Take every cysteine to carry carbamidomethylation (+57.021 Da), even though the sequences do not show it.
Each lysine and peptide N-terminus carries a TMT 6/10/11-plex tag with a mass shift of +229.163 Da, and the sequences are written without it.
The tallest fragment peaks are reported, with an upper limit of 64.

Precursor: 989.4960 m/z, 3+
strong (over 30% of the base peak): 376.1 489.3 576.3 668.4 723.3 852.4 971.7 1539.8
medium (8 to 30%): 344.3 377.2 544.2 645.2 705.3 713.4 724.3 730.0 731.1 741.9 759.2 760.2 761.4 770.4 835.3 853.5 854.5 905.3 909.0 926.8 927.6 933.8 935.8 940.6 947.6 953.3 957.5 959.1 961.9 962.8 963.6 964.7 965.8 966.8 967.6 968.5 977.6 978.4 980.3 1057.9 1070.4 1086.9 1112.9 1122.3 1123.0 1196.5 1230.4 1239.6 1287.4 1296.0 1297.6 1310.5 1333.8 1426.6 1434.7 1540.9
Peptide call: NPNLGEDQAEEISDELMEFSLK
Posterior probability: 0.99
Modified residues: only the fixed ones
Chemical formula: C122[13C]8H206N28[15N]2O46S
Theoretical neutral mass: 2965.4632 Da
Matched intensity: 45%
Protein match: M-phase inducer phosphatase 3 (CDC25C, P30307)
Protein's organism: Homo sapiens
Observed mass: 2965.466 Da
Order not shown by the fragments: P2-L4, G5-E6, D7-E10, S13-M17
Peak identities:
| m/z | ion |
|---|---|
| 344.3 | b1 |
| 376.1 | y1 |
| 377.2 | y1+i |
| 489.3 | y2 |
| 576.3 | y3 |
| 668.4 | b4 |
| 723.3 | y4 |
| 724.3 | y4+i |
| 770.4 | b12^2 |
| 852.4 | y5 |
| 853.5 | y5+i |
| 854.5 | b6 |
| 935.8 | b15^2 or y14^2 |
| 1057.9 | b17^2 |
| 1123.0 | b18^2 |
| 1196.5 | b19^2 |
| 1239.6 | b20^2 |
| 1296.0 | b21^2 |
| 1297.6 | b10 |
| 1426.6 | b11 |
| 1539.8 | b12 |

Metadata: Sample: Homo sapiens. Experimental condition: material: cells (streptavidin-enriched proximity-labeled proteins); genotype: doxycycline-inducible AT1R-APEX overexpression; extract: biotin-streptavidin enrichment; method: TMT multiplexed labeling, Orbitrap. The proteins were cleaved with trypsin. Fragmented using CID. The fragment scans are low resolution (about ±0.5 m/z).